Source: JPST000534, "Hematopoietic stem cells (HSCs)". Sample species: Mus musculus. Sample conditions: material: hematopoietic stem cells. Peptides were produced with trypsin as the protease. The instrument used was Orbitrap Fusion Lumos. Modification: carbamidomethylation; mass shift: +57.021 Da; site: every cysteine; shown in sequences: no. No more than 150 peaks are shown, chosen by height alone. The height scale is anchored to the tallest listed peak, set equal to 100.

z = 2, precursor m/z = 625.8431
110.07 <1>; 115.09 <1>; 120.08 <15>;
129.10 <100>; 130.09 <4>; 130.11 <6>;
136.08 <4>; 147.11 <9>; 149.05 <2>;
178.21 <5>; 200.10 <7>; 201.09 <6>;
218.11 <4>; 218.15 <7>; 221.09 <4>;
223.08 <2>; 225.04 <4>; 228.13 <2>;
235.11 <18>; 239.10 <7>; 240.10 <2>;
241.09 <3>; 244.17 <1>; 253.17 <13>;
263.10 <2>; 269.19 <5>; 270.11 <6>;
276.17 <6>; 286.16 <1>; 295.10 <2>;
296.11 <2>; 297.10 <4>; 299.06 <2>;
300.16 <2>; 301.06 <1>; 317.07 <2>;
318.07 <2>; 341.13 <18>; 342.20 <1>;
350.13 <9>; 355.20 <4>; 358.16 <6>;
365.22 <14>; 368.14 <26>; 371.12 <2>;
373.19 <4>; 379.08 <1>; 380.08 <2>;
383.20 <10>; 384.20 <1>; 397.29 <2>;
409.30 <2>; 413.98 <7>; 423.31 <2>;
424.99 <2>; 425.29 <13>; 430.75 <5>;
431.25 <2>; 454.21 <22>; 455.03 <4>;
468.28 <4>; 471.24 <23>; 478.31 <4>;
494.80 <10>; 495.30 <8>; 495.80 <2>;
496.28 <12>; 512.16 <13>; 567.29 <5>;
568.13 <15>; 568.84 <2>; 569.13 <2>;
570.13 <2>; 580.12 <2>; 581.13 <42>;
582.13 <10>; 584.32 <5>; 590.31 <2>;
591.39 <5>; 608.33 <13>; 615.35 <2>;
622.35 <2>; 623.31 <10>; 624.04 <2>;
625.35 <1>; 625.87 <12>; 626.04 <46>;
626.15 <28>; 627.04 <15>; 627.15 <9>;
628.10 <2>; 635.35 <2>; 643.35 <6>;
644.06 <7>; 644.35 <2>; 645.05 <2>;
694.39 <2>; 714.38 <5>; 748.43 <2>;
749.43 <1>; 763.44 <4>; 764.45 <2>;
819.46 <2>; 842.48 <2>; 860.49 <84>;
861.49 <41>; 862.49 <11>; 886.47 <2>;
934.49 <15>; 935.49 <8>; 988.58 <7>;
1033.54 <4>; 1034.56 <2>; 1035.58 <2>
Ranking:
1) DFKPGDLIFAK: 99%
PTMs: none; Formula: C60H91N13O16; Monoisotopic mass: 1249.6707 Da; Mass error: +0.8 ppm; Share of listed intensity explained: 43%; Backbone bonds with an ion: 8 of 10; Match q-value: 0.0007; Species: Mus musculus
Ions assigned: [(120.08, "imm. F"), (129.10, "y1-H2O"), (130.09, "y1-NH3"), (130.11, "y1-H2O 13C"), (147.11, "y1"), (218.15, "y2"), (235.11, "a2"), (263.10, "b2"), (270.11, "int. PGD"), (365.22, "y3"), (373.19, "b3-H2O"), (383.20, "int. PGDL"), (384.20, "int. PGDL 13C"), (430.75, "y8^2"), (431.25, "y8^2 13C"), (478.31, "y4"), (494.80, "y9^2"), (495.30, "y9^2 13C"), (495.80, "y9^2 13C2"), (496.28, "int. PGDLI"), (591.39, "y5"), (643.35, "int. PGDLIF"), (644.35, "int. PGDLIF 13C"), (763.44, "y7"), (842.48, "y8-H2O"), (860.49, "y8"), (861.49, "y8 13C"), (862.49, "y8 13C2"), (886.47, "b8"), (988.58, "y9"), (1033.54, "b9")]